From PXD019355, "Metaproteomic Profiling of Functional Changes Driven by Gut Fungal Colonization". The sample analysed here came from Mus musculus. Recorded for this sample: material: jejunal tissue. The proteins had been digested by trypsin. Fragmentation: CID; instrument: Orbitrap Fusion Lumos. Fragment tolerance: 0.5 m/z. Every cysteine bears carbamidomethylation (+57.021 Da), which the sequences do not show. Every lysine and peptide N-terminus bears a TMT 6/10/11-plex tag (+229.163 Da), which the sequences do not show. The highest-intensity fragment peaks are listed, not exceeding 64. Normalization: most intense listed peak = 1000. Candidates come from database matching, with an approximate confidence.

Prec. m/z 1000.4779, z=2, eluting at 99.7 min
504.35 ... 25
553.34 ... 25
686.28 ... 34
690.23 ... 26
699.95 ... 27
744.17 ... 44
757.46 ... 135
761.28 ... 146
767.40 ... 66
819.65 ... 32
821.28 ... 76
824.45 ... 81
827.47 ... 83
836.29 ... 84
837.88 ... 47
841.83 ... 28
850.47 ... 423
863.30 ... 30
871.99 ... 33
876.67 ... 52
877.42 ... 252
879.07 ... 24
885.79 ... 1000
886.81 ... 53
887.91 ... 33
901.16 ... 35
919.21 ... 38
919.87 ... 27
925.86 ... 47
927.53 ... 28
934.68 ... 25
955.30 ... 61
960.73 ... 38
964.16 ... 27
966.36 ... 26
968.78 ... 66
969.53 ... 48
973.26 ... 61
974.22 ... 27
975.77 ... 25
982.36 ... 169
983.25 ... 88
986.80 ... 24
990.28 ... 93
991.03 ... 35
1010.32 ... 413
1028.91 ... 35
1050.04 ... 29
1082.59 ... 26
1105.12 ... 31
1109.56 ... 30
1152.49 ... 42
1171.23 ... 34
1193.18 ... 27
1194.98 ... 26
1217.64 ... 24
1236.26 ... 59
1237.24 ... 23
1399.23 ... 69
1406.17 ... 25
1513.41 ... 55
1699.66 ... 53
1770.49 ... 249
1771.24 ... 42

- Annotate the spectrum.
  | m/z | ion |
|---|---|
| 990.28 | y8+ |
| 767.40 | b5+ |
| 824.45 | b6+ |
| 1010.32 | b7+ |
| 1236.26 | b9+ |
| 1513.41 | b11+ |
| 757.46 | b11++ |
| 1699.66 | b12+ |
| 850.47 | b12++ |
| 1770.49 | b13+ |
| 885.79 | b13++ |
| 973.26 | y8-NH3+ |
| 982.36 | a7+ |
| 877.42 | b13-NH3++ or b13-H2O++ |
| 974.22 | y8-NH3+ M+1 |
| 1237.24 | b9+ M+1 |

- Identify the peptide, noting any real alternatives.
  HGETLGWPEYNWAPN
Confidence in the match: 99%

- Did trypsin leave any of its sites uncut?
  Count: 0.

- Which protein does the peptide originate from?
  Angiotensin-converting enzyme (Ace, P09470), residues 1220 to 1234.